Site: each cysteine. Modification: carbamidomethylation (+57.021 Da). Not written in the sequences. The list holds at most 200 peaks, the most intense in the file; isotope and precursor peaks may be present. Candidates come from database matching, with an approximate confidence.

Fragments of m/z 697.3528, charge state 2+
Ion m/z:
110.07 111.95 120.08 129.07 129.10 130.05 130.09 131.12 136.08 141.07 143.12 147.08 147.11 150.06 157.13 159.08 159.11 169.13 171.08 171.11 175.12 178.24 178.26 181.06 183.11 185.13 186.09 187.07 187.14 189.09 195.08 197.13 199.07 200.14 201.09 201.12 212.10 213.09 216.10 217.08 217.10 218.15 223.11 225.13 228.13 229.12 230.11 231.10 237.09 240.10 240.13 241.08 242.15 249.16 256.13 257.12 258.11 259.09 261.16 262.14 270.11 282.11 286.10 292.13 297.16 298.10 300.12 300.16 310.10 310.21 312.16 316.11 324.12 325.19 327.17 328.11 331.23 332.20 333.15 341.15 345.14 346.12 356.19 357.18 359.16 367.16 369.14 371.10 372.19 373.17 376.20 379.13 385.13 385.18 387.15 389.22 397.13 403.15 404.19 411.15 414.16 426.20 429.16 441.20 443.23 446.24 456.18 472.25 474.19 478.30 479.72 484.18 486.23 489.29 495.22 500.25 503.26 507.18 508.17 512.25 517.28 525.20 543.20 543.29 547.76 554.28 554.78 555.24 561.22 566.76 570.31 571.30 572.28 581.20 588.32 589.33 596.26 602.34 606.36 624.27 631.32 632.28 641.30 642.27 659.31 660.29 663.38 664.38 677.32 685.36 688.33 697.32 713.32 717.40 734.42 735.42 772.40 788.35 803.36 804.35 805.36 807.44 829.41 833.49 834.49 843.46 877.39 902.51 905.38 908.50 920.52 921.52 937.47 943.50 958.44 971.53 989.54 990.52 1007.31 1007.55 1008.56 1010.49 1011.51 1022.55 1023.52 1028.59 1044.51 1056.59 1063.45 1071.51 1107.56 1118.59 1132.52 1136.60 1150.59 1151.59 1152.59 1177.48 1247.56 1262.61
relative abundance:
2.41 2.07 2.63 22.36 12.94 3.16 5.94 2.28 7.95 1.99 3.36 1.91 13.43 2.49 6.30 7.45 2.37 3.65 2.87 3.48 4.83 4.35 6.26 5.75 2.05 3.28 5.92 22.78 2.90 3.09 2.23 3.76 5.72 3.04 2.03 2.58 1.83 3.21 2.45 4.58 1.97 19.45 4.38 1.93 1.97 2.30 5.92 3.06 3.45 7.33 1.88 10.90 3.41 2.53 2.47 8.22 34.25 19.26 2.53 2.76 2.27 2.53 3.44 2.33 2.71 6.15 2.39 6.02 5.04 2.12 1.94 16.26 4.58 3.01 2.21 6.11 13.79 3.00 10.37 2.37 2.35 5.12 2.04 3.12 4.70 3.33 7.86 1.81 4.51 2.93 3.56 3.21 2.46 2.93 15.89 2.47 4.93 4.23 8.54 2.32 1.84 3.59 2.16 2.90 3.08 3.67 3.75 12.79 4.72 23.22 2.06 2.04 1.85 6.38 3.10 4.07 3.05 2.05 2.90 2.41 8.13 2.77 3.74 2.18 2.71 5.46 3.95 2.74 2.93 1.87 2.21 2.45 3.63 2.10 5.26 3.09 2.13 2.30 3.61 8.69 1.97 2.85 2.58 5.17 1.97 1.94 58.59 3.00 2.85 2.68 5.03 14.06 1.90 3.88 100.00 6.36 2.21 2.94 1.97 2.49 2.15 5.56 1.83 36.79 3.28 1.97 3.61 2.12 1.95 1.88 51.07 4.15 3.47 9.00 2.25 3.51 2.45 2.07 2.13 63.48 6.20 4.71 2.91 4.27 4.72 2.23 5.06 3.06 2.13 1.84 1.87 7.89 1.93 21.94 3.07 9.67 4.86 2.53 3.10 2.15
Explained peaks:
y1 +K	147.11
y2 +A	218.15
y3 +L	331.23
y4 +F	478.30
y5 +Q	606.36
y6 +G	663.38
y7 +A	734.42
y8 +V	833.49
y9 +S	920.52
y10 +S	1007.55
y11 +E	1136.60
b2 +AG	129.07
b3 +E	258.11
b4 +E	387.15
b5 +S	474.19
b6 +S	561.22
b7 +V	660.29
b9 +AG	788.35
y1-18	129.10
y1-17	130.09
y2-18	200.14
y2-17	201.12
y5-17	589.33
y7-17	717.40
y9-18	902.51
y10-18	989.54
y10-17	990.52
y11-18	1118.59
b3-18	240.10
b4-18	369.14
b5-18	456.18
b6-18	543.20
b8-18	713.32
a3	230.11
a4	359.16
VA-28 internal	143.12
LA-28 internal	157.13
GE-28 internal	159.08
VA internal	171.11
LA internal	185.13
GQ internal	186.09
GE internal	187.07
ES-28 internal	189.09
ES-18 internal	199.07
ES internal	217.08
VAG internal	228.13
EE-28 internal	231.10
EE-18 internal	241.08
AGQ internal	257.12
EE internal	259.09
FL internal	261.16
GEE-18 internal	298.10
GEE internal	316.11
EES-18 internal	328.11
FLA internal	332.20
GQF internal	333.15
EES internal	346.12
VAGQ internal	356.19
QFL internal	389.22
GEES internal	403.15
AGQF internal	404.19
GQFL internal	446.24
imm F	120.08
y6 isotope	664.38
y7 isotope	735.42
y8 isotope	834.49
y9 isotope	921.52
y10 isotope	1008.56
Best match: AGEESSVAGQFLAK
Confidence: secure, 99%
Error: +1.8 ppm
Share of listed intensity explained: 64%
Protein match: BREX system P-loop protein BrxC (Moth_2242, Q2RGB0)
Organism: Moorella thermoacetica
Measured neutral mass: 1392.691 Da
Residues the ladder does not order: A1-G2

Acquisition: The biological material was derived from Moorella thermoacetica ATCC 39073. Peptides were generated by digestion with trypsin. Run on Orbitrap Fusion Lumos, fragmented with HCD.